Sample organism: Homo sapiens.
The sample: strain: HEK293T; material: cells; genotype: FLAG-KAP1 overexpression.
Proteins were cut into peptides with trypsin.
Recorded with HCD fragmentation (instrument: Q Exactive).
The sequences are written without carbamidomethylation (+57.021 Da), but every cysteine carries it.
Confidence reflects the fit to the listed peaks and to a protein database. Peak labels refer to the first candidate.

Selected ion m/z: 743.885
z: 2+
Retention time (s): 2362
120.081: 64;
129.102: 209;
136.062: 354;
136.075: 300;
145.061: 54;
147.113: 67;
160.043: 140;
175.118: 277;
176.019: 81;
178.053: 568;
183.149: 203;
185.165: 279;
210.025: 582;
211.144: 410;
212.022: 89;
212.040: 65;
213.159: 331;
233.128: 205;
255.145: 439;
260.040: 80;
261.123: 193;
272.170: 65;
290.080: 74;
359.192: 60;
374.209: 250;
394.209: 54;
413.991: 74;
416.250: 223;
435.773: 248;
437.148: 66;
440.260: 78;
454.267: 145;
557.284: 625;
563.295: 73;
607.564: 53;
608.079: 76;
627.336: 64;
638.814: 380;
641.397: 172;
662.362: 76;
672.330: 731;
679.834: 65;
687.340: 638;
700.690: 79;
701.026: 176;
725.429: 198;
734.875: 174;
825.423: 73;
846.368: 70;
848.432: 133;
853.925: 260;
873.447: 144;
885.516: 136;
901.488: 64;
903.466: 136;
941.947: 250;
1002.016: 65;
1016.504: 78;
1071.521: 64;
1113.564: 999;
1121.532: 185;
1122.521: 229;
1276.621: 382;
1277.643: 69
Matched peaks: {"y1 +K": 147.113, "y4 +PAT": 416.250, "y6 +PK": 641.397, "y8 +ME": 901.488, "y9 +D": 1016.504, "y10 +P": 1113.564, "y10^2": 557.284, "y11 +Y": 1276.621, "y11^2": 638.814, "y12^2 +P": 687.340, "b2 +IP": 211.144, "b3 +Y": 374.209, "b7": 846.368, "b9 +PK": 1071.521, "y1-H2O": 129.102, "a2": 183.149, "p-H2O^2": 734.875, "imm Y": 136.075}
Proposed peptide: IPYPDMEPKPATK - very high, 99%
Theoretical neutral mass: 1485.7538 Da; Matched intensity: 40%; Bonds covered: 8 of 12; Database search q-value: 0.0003; Protein match: Zinc finger protein 624 (ZNF624, Q9P2J8); Protein positions: 122-134; Taxon: Homo sapiens; Neutral mass: 1485.755 Da